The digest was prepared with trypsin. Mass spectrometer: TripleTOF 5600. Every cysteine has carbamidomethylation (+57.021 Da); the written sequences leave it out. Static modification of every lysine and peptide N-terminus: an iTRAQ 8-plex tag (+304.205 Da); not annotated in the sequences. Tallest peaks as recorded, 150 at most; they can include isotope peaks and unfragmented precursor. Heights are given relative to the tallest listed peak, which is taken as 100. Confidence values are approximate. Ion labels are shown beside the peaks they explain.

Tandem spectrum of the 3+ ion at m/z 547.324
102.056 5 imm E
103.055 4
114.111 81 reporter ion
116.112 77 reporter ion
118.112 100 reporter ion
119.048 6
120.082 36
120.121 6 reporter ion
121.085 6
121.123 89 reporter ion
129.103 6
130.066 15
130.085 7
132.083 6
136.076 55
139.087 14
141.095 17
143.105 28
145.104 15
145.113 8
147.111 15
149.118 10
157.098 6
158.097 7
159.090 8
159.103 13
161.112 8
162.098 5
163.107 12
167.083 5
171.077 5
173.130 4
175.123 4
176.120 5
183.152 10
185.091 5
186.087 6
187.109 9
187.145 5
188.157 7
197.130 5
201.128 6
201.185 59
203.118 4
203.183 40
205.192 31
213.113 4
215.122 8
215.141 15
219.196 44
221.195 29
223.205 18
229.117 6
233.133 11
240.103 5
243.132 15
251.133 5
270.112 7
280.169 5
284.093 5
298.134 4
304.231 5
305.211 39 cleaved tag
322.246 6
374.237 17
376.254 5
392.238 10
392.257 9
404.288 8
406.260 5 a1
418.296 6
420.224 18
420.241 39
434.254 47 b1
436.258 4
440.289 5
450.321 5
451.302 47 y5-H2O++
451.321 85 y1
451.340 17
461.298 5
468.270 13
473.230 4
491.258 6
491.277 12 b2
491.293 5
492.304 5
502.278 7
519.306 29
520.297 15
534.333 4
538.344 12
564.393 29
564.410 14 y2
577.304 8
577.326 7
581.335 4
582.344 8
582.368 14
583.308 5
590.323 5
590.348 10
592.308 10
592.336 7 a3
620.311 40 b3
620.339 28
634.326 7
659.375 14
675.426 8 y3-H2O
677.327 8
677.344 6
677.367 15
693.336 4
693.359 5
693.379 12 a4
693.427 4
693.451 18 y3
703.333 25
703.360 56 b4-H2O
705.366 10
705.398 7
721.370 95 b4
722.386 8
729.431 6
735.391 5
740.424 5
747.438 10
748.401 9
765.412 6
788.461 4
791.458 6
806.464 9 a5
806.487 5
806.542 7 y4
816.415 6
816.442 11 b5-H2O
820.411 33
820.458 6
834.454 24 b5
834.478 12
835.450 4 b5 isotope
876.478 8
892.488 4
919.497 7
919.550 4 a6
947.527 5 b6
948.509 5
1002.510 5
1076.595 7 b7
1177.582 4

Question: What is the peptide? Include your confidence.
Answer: EGETIIELK, high

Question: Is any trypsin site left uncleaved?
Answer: It has none.

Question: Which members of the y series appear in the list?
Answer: y1, y2, y3 and y4.